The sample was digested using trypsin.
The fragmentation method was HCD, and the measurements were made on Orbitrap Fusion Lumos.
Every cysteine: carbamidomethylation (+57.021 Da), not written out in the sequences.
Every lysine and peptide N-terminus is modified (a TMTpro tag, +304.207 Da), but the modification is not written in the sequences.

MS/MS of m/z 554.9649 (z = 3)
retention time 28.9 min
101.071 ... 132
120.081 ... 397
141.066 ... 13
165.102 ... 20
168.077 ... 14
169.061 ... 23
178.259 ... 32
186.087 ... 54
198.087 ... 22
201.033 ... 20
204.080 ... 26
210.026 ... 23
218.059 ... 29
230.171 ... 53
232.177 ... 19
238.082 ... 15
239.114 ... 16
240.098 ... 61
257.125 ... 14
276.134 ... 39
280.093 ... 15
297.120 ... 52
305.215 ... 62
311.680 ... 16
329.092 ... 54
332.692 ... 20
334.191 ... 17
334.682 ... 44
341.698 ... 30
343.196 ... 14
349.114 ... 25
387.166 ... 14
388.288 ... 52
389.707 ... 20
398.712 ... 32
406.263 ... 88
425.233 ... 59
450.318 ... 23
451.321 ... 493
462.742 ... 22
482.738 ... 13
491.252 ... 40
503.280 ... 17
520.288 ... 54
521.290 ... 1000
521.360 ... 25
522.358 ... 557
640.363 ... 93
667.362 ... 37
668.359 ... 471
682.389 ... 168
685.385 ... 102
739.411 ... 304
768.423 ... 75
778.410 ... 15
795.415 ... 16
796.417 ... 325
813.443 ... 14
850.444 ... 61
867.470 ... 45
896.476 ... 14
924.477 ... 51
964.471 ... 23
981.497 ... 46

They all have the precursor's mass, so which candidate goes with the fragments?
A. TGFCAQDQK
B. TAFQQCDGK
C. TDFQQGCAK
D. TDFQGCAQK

Answer: C
Matched fragment ions of the b and y series: 2 for A, 2 for B, 12 for C and 6 for D.

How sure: 0.99
Peak labels: 101.071 imm Q, 120.081 imm F, 186.087 internal-QG, 218.059 internal-GC, 257.125 internal-QQ, 276.134 internal-FQ, 305.215 cleaved tag, 341.698 y3++, 406.263 b1, 451.321 y1, 503.280 b2-H2O, 521.290 b2, 522.358 y2, 640.363 a3, 668.359 b3, 682.389 y3, 739.411 y4, 768.423 a4, 778.410 b4-H2O, 796.417 b4, 850.444 y5-NH3, 867.470 y5, 896.476 a5, 924.477 b5, 964.471 b6-NH3, 981.497 b6